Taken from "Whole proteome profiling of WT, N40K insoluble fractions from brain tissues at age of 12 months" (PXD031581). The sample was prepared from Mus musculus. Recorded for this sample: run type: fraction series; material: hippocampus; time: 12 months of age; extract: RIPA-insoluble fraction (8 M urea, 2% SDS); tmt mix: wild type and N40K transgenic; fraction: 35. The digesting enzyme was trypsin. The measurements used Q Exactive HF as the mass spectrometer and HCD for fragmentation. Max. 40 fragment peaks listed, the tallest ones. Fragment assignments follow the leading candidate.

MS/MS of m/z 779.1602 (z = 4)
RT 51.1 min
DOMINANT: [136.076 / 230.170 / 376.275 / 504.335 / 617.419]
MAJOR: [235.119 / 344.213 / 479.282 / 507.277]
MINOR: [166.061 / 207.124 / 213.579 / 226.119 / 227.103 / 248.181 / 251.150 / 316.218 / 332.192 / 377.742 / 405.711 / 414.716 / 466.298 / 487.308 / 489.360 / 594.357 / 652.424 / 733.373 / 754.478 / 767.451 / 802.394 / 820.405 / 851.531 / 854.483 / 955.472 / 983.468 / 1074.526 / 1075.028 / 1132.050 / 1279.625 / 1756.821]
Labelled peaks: y1 = 376.275, y2 = 504.335, y3 = 617.419, y4 = 754.478, y4++ = 377.742, y5 = 851.531, b1 = 344.213, b2 = 507.277, b4 = 733.373, b5 = 820.405, b6 = 983.468, b16++ = 1074.526, y2-NH3 = 487.308, b5-H2O = 802.394, a1 = 316.218, a2 = 479.282, a6 = 955.472, internal PH-CO = 207.124, internal PQ = 226.119, internal PE = 227.103, internal PH = 235.119, internal HL = 251.150, immonium Y = 136.076, intact tag = 230.170, b16++ isotope = 1075.028
Call: (tmt)-NYPESYPQLPRDETVENPHLQK(tmt) at M+1
ID confidence: moderate
Also possible: (tmt)-NYPESYPQLPRDETVEN(deam)PHLQK(tmt) (very low)
Precursor neutral mass: 3112.612 Da (M+1 peak)